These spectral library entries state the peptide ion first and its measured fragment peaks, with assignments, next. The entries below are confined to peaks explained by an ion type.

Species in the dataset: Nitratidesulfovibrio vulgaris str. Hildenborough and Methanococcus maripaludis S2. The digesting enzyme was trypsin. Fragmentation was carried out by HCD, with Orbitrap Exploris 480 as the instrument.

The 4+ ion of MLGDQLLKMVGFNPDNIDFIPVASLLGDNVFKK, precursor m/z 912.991
[104.0531:0.18] (M immonium); [120.0810:0.43] (F immonium); [129.1025:0.24] (y1-H2O); [169.1339:0.12] (int. PV-CO);
[197.1288:0.10] (int. PV); [213.0874:0.08] (int. PD); [217.1375:0.69] (a2); [245.1326:0.23] (b2);
[263.1026:0.08] (int. DF); [268.1662:0.12] (int. PVA); [319.1405:0.07] (int. GFN); [327.1307:0.26] (int. NPD);
[355.1963:0.07] (int. PVAS); [376.1877:0.10] (int. IDF); [414.1995:0.08] (int. LGDQ); [417.1805:0.09] (b4);
[422.2762:0.08] (y3); [440.2167:0.13] (int. PDNI); [490.2298:0.09] (int. NIDF); [545.2386:0.07] (b5);
[555.2428:0.23] (int. PDNID); [635.3890:0.13] (y5); [658.3250:0.17] (b6); [694.4030:0.76] (y13^2+);
[702.3100:0.20] (int. PDNIDF); [734.7341:0.28] (y20^3+); [750.9451:0.11] (y14^2+); [771.4098:0.17] (b7);
[807.4382:0.46] (y7); [824.4813:0.09] (y15^2+); [881.9952:0.31] (y16^2+); [899.5038:0.10] (b8);
[920.5229:0.32] (y8); [938.5364:0.09] (y17^2+); [995.5562:0.13] (y18^2+); [1030.5426:0.15] (b9);
[1033.6062:0.09] (y9); [1053.0729:0.09] (y19^2+); [1093.0914:0.08] (y20-NH3^2+); [1101.6056:0.48] (y20^2+);
[1120.6407:0.22] (y10); [1129.6136:0.24] (b10); [1186.6313:0.14] (b11); [1191.6772:0.22] (y11);
[1333.7047:0.11] (b12); [1387.7998:1.00] (y13); [1430.7200:0.08] (b13-NH3); [1447.7506:0.16] (b13)
Reliability: 99%

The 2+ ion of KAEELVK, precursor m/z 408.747
[101.1076:0.05] (a1); [102.0554:0.04] (E immonium); [129.1024:1.00] (y1-H2O); [130.0865:0.35] (y1-NH3);
[147.1129:0.51] (y1); [183.1128:0.03] (b2-NH3); [228.1712:0.03] (y2-H2O); [246.1818:0.08] (y2);
[311.1716:0.04] (b3-H2O); [330.1277:0.05] (int. AEE); [359.2679:0.03] (y3); [400.2331:0.30] (precursor-NH3^2+);
[441.2011:0.08] (b4-NH3); [443.2155:0.05] (int. AEEL); [543.3141:0.05] (a5); [571.3101:0.10] (b5);
[617.3526:0.09] (y5); [670.3754:0.05] (b6); [688.3885:0.39] (y6)
Reliability: 99%

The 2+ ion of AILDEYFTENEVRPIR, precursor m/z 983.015
[120.0815:0.03] (F immonium); [136.0766:0.03] (Y immonium); [157.1341:0.14] (a2); [175.1197:0.29] (y1);
[185.1291:0.15] (b2); [288.2058:0.04] (y2); [358.1628:0.05] (int. LDE); [368.2307:0.04] (y3-NH3);
[385.2579:0.23] (y3); [413.2426:0.05] (b4); [541.3621:0.03] (y4); [542.2847:0.07] (b5);
[623.3972:0.04] (y5-NH3); [630.8411:0.07] (y10^2+); [640.4257:0.17] (y5); [705.3543:0.06] (b6);
[712.3719:0.25] (y11^2+); [767.8920:0.06] (y12-H2O^2+); [776.8950:1.00] (y12^2+); [834.4128:0.10] (y13^2+);
[852.4224:0.04] (b7); [866.4862:0.07] (y7-NH3); [883.5264:0.11] (y7); [890.9501:0.13] (y14^2+);
[935.4525:0.03] (b8-H2O); [947.4929:0.03] (y15^2+); [974.0074:0.21] (precursor-H2O^2+); [974.5026:0.34] (precursor-NH3^2+);
[995.5384:0.06] (y8-NH3); [1064.5077:0.03] (b9-H2O); [1096.5792:0.13] (y9-NH3); [1113.5897:0.05] (y9);
[1243.6509:0.14] (y10-NH3); [1260.6611:0.06] (y10); [1325.6135:0.04] (b11); [1406.7145:0.07] (y11-NH3);
[1552.8033:0.03] (y12); [1580.7695:0.08] (b13); [1650.7904:0.04] (y13-NH3); [1762.9078:0.03] (y14-H2O);
[1763.8864:0.03] (y14-NH3); [1790.9037:0.06] (b15)
Reliability: 99%

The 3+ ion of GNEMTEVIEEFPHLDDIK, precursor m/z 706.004
[102.0553:0.12] (E immonium); [104.0531:0.07] (M immonium); [120.0810:0.29] (F immonium); [129.1026:0.19] (y1-H2O);
[130.0865:0.08] (y1-NH3); [147.1131:0.22] (y1); [155.0454:0.26] (b2-NH3); [172.0721:0.61] (b2);
[185.1651:0.13] (int. VI-CO); [201.1237:0.07] (int. EV-CO); [203.1029:0.09] (int. TE-CO); [213.1601:0.07] (int. VI);
[229.1185:0.09] (int. EV); [231.0979:0.39] (int. TE); [233.0962:0.12] (int. MT); [243.1343:0.11] (int. IE);
[259.0927:0.07] (int. EE); [260.1975:0.53] (y2); [284.0882:0.36] (b3-NH3); [301.1151:0.62] (b3);
[330.1667:0.33] (int. TEV); [342.2033:0.06] (int. EVI); [344.1288:0.13] (int. EMT-H2O); [362.1394:0.14] (int. EMT);
[372.1773:0.11] (int. IEE); [375.2240:0.07] (y3); [415.1294:0.07] (b4-NH3); [419.2279:0.12] (y7^2+);
[461.2079:0.09] (int. MTEV); [471.2458:0.07] (int. EVIE); [490.2521:0.11] (y4); [516.1738:0.07] (b5-NH3);
[578.2579:0.16] (int. PHLDD); [603.3368:0.13] (y5); [612.8000:0.07] (y10-H2O^2+); [621.8045:0.19] (y10^2+);
[678.3467:0.35] (y11^2+); [691.3408:0.06] (int. PHLDDI); [727.8821:0.21] (y12^2+); [740.3977:0.16] (y6);
[783.3961:0.06] (y13-H2O^2+); [792.4030:0.12] (y13^2+); [837.4490:1.00] (y7); [842.9283:0.19] (y14^2+);
[908.4520:0.09] (y15^2+); [984.5207:0.37] (y8); [1095.5421:0.08] (y9-H2O); [1113.5585:0.33] (y9);
[1224.5958:0.11] (y10-H2O); [1242.6050:0.60] (y10); [1355.6904:0.39] (y11)
Reliability: 99%

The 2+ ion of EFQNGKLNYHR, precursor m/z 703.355
[101.0712:0.23] (Q immonium); [120.0816:0.05] (F immonium); [175.1194:0.34] (y1); [200.1398:0.22] (int. LN-CO);
[228.1348:0.36] (int. LN); [249.1236:0.28] (a2); [259.1089:0.13] (b2-H2O); [276.1375:0.09] (int. FQ);
[312.1799:0.19] (y2); [387.1660:0.14] (b3-H2O); [405.1823:0.09] (b3); [475.2412:0.14] (y3);
[501.2756:0.13] (y8^2+); [556.7860:0.48] (y9-NH3^2+); [565.2980:0.24] (y9^2+); [638.8316:0.27] (y10^2+);
[694.3480:1.00] (precursor-H2O^2+); [799.4204:0.08] (b7-H2O); [830.4577:0.15] (y6); [887.4876:0.49] (y7);
[984.4959:0.17] (y8-NH3); [1001.5302:0.66] (y8); [1129.5878:0.26] (y9)
Reliability: 99%